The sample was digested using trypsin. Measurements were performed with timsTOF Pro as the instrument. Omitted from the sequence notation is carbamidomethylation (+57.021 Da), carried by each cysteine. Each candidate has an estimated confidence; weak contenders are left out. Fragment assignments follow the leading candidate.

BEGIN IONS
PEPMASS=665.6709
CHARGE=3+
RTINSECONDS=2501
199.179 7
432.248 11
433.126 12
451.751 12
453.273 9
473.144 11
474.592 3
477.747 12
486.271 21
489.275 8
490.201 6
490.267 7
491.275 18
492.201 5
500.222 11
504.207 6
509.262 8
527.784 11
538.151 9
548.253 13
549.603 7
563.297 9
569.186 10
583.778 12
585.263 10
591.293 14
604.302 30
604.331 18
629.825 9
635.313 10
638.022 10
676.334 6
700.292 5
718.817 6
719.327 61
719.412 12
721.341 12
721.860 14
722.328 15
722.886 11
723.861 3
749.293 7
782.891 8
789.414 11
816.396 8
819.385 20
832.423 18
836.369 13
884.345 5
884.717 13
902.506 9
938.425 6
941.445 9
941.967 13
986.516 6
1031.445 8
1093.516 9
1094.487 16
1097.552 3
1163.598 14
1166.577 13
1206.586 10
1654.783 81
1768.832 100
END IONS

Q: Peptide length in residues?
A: The peptide is 18 residues long.

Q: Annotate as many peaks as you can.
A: 489.275 is y5 | 604.302 is y6 +D | 719.327 is y7 +D | 832.423 is y8 +L | 1206.586 is y11 +LCT | 721.860 is y13++ +HV | 1654.783 is y15 +PD | 1768.832 is y16 +N | 941.445 is y17++ +L | 789.414 is b7 | 902.506 is b8 +L | 451.751 is b8++ | 1163.598 is b10 +CT | 819.385 is y15-NH3++ | 629.825 is b11-H2O++ | 199.179 is a2 | 722.328 is internal PDHVLC

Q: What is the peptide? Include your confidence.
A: ILNPDHVLCTLDDGASVR
Estimated confidence: 99%

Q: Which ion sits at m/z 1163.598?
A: The peak at m/z 1163.598 comes from b10, that is, the first 10 residues (ILNPDHVLCT), charge 1+.

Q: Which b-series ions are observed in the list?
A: b7, b8 and b10.

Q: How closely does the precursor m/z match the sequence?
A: The computed m/z is 665.6703; the error is therefore +0.9 ppm.